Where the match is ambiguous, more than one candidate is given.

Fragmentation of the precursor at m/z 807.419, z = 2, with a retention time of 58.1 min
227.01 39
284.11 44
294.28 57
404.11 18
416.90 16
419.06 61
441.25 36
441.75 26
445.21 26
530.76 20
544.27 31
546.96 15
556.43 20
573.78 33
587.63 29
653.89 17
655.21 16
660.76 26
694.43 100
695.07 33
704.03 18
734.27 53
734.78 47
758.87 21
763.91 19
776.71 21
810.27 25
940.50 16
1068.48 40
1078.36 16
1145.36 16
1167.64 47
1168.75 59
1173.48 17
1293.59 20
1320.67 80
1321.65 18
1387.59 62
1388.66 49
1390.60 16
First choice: PEGYVQERTIFFK
Confidence: 99%
Alternative assignments: none
PTMs: none
Formula: C76H112N18O21
Calculated monoisotopic mass: 1612.8249 Da
Explained intensity: 58%
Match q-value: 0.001
Protein: Green fluorescent protein (GFP, P42212)
Protein positions: 89-101
Taxon: Aequorea victoria
Neutral mass: 1612.823 Da
Termini: one end was not made by the enzyme
Assigned peaks: 294.28 = y2; 441.25 = y3; 655.21 = y5; 940.50 = y7; 1068.48 = y8; 1167.64 = y9; 1387.59 = y11; 694.43 = y11^2; 758.87 = y12^2; 227.01 = b2; 284.11 = b3; 530.76 = b9^2; 1173.48 = b10; 587.63 = b10^2; 1320.67 = b11; 660.76 = b11^2; 734.27 = b12^2; 1321.65 = b11 isotope; 1388.66 = y11 isotope

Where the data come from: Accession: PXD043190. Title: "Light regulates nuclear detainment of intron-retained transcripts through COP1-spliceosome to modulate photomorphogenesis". Sample from Arabidopsis thaliana. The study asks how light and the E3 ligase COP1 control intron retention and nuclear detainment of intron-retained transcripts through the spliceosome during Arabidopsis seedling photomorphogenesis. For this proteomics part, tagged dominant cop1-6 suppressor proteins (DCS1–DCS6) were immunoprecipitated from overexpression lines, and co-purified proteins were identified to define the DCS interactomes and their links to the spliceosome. Experimental condition: genotype: DCS6 overexpression (YFP tag); treatment: immunoprecipitation bait DCS6 (YFP tag). Proteins were digested with trypsin. The instrument was Orbitrap Fusion, and the fragmentation method was HCD. MS2 resolution: low (0.5 m/z tolerance).